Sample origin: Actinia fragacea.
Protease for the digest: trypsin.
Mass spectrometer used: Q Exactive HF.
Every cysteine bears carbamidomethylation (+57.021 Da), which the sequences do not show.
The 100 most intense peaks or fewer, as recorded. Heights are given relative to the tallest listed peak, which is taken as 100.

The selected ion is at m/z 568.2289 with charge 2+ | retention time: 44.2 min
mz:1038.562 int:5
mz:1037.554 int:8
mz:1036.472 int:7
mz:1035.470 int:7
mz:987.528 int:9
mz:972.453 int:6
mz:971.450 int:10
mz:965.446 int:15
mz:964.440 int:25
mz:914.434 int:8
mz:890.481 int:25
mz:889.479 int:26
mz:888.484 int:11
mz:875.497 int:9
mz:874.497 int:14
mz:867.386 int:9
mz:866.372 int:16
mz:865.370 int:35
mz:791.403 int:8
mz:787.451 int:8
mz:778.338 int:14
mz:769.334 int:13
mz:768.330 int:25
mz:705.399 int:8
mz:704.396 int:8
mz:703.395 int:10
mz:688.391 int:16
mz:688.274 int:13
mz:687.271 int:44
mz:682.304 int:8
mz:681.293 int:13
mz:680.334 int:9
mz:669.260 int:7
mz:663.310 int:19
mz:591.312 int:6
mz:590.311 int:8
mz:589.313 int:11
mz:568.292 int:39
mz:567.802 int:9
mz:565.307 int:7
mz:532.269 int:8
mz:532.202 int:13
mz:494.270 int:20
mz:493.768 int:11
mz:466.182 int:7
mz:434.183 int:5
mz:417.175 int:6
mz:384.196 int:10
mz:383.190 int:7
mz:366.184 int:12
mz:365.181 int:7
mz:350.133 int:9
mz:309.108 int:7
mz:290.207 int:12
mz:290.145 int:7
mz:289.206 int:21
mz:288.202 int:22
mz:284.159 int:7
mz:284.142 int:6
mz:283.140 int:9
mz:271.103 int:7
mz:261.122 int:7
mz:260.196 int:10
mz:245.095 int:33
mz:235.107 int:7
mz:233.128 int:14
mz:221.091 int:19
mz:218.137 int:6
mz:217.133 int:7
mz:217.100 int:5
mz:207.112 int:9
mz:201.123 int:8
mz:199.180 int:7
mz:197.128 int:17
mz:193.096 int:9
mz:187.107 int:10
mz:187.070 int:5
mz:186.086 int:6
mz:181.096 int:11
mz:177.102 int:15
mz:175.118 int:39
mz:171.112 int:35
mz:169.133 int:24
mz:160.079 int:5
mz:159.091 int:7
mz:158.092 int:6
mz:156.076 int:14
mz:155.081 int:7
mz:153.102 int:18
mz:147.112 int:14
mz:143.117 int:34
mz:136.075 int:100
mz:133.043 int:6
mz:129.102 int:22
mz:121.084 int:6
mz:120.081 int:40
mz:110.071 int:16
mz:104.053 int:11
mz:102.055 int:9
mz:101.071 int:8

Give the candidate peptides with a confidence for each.
GFPM(+15.99)PGFDDH - 99%

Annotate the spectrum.
y6 687.271, imm(F) 120.081, imm(H) 110.071, a2 177.102, y1 156.076, y6+i 688.274, imm(M) 104.053, y2 271.103, y6-H2O 669.260, y8^2 466.182, imm(F)+i 121.084, y8-CH4SO^2 434.183